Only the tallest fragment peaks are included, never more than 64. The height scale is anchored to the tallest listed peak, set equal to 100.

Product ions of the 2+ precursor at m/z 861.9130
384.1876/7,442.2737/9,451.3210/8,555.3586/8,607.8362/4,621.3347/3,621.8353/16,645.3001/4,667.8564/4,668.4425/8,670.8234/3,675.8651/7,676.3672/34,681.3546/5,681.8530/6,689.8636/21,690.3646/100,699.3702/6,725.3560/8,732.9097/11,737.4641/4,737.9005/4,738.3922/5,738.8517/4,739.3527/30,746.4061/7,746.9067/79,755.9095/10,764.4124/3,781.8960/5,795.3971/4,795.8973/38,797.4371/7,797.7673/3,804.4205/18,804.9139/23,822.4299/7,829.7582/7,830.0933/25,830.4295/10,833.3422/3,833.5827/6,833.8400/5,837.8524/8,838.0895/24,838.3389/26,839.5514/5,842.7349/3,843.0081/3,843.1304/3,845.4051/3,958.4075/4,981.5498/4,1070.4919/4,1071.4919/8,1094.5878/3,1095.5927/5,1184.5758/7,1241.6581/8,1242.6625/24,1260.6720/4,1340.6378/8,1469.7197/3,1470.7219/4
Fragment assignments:
y3	384.1876
b1	442.2737
b2	555.3586
b8-H3PO4^2+	621.3347
y5	645.3001
b3	668.4425
b9-H3PO4^2+	689.8636
b4-H3PO4	737.4641
b9^2+	738.8517
b10-H3PO4^2+	746.4061
b10^2+	795.3971
y9-H3PO4	1070.4919
b7-H3PO4	1094.5878
b8-H3PO4	1241.6581
Suggested sequence: (+304.21)-HILS(+79.97)NENFHID
Estimated probability: 0.90
Modified residues: a TMTpro tag on the N-terminus and phosphorylation on S4 | Chemical formula: C67[13C]7H113N18[15N]2O25P | Precursor mass error: +0.9 ppm | Intensity explained: 13% | Cleavages seen: 7 of 10 | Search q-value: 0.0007 | Protein: Intimal thickness related receptor IRP domain-containing protein (PF3D7_1472300, Q8IKB5) | Protein positions: 525-535 | Precursor neutral mass: 1721.811 Da | Order taken from the database: S4-E6, N7-F8

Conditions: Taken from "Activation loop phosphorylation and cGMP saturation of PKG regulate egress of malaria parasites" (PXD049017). Organism: Plasmodium falciparum 3D7. Proteins were cut into peptides with trypsin. Spectra from Orbitrap Eclipse, fragmentation method CID.